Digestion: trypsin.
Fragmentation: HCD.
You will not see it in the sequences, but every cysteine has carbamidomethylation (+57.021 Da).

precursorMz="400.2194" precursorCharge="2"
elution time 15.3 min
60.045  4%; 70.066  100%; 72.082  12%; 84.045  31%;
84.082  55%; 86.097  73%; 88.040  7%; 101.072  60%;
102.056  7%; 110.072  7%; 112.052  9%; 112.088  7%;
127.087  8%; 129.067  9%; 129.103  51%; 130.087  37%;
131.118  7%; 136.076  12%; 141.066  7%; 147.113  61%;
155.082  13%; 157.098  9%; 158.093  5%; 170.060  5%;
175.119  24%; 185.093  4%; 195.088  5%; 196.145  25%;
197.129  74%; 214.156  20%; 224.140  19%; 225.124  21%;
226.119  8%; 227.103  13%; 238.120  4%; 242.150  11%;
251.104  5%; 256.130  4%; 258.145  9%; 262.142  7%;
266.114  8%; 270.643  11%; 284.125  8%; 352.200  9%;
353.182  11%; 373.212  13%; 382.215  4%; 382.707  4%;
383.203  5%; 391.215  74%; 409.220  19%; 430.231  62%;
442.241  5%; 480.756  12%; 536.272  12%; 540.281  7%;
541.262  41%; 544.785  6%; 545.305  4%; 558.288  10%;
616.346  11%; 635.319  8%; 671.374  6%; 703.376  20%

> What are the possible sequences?
1) QLQGPEK, 0.99

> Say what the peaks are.
147.113 = y1, 373.212 = y3, 430.231 = y4, 558.288 = y5, 671.374 = y6, 242.150 = b2, 129.103 = y1-18, 130.087 = y1-17, 258.145 = y2-18, 540.281 = y5-18, 541.262 = y5-17, 270.643 = y5-18^2, 224.140 = b2-18, 225.124 = b2-17, 352.200 = b3-18, 353.182 = b3-17, 409.220 = b4-18, 635.319 = b6-18, 101.072 = a1, 214.156 = a2, 391.215 = p-18^2, 127.087 = internal GP-28, 155.082 = internal GP, 227.103 = internal PE, 266.114 = internal GPE-18, 284.125 = internal GPE, 70.066 = imm(P), 84.045 = imm(E-18), 84.082 = imm(K-17), 86.097 = imm(L/I), 102.056 = imm(E)

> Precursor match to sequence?
From the calculated m/z, 400.2191, an error of +0.8 ppm follows.